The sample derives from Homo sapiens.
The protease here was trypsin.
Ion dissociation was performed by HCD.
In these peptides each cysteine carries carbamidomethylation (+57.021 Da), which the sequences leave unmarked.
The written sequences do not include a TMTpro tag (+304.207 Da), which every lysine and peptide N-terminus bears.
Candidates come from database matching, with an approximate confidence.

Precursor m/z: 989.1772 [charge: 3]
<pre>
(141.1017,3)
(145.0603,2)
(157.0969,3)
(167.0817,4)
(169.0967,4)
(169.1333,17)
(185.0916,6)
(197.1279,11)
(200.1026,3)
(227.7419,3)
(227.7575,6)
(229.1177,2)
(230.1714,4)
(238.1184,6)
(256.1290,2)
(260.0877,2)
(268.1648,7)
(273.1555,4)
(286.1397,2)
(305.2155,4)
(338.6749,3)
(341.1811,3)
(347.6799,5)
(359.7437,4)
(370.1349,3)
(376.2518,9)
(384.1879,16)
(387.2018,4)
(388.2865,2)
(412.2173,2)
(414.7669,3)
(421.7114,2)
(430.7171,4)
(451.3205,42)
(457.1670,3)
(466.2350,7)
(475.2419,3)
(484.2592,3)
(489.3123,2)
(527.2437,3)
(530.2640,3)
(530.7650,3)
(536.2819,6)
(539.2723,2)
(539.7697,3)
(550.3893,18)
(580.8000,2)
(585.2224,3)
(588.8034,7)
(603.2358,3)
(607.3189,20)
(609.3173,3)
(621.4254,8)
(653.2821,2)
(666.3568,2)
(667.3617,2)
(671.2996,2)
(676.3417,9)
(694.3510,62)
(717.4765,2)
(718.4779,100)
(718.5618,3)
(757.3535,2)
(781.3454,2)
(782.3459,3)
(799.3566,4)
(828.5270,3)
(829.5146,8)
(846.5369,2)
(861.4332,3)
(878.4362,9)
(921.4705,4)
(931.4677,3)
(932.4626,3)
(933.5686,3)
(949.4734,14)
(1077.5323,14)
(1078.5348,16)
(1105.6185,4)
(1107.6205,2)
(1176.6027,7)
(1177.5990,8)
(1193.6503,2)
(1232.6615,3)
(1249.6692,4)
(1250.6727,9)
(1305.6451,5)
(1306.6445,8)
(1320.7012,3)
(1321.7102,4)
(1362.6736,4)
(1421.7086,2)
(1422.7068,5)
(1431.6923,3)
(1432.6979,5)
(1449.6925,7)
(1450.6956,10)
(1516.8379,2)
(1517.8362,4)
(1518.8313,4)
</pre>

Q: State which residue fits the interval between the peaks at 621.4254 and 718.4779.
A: Observed difference: 97.0525. Matching residue: proline (P). Residue mass: 97.0528.

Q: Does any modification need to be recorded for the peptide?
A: No, there is none to report.

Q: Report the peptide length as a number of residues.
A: Length: 25 residues.

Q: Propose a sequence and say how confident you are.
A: ACASPSAQVEGSPVAGSDGSQPAVK
Est. probability: 99%

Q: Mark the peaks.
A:
451.32 y1
550.39 y2
621.43 y3
718.48 y4
359.74 y4^2
846.54 y5
933.57 y6
1105.62 y8
1249.67 y10
1320.70 y11
1516.84 y13
376.25 b1
536.28 b2
607.32 b3
694.35 b4
878.44 b6
949.47 b7
1077.53 b8
1176.60 b9
1305.65 b10
1362.67 b11
1449.69 b12
829.51 y5-NH3
676.34 b4-H2O
931.47 b7-H2O
1431.69 b12-H2O
666.36 a4
1421.71 a12
141.10 internal PA-CO
145.06 internal GS
157.10 internal SP-CO
167.08 internal SP-H2O
169.10 internal PA
169.13 internal PV-CO
185.09 internal SP
197.13 internal PV
200.10 internal AQ
229.12 internal VE
238.12 internal ASP-H2O
256.13 internal ASP
260.09 internal GSD
268.16 internal PVA
286.14 internal VEG
341.18 internal GSPV
384.19 internal PSAQ
412.22 internal PVAGS
527.24 internal PVAGSD
305.22 tag ion
1078.53 b8 M+1
1177.60 b9 M+1
1321.71 y11 M+1
1432.70 b12-H2O M+1
1450.70 b12 M+1